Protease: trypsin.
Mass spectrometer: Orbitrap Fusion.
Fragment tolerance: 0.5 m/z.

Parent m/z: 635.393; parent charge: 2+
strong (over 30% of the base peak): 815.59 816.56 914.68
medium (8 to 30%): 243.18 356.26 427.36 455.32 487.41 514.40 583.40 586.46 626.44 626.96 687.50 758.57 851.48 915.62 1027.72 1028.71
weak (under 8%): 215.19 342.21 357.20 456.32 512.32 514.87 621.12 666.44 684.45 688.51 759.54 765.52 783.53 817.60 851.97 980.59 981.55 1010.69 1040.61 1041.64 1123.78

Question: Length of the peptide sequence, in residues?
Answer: 12 residues long.

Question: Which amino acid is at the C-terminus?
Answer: The residue is lysine (K).

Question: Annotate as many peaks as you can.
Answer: 487.41 y4; 586.46 y5; 687.50 y6; 758.57 y7; 815.59 y8; 914.68 y9; 1027.72 y10; 514.40 y10^2; 243.18 b2; 356.26 b3; 455.32 b4; 512.32 b5; 583.40 b6; 684.45 b7; 783.53 b8; 1123.78 b11; 666.44 b7-H2O; 765.52 b8-H2O; 215.19 a2; 427.36 a4; 626.44 precursor-H2O^2; 357.20 b3 M+1; 456.32 b4 M+1; 688.51 y6 M+1; 759.54 y7 M+1; 816.56 y8 M+1; 915.62 y9 M+1; 1028.71 y10 M+1

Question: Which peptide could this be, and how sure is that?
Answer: LELVGATVNILK
Confidence: firm

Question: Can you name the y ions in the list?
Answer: y4, y5, y6, y7, y8, y9 and y10.

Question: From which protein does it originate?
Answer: L-lactate dehydrogenase 2 (ldh2, P0CW93, Bifidobacterium longum), residues 95 to 106.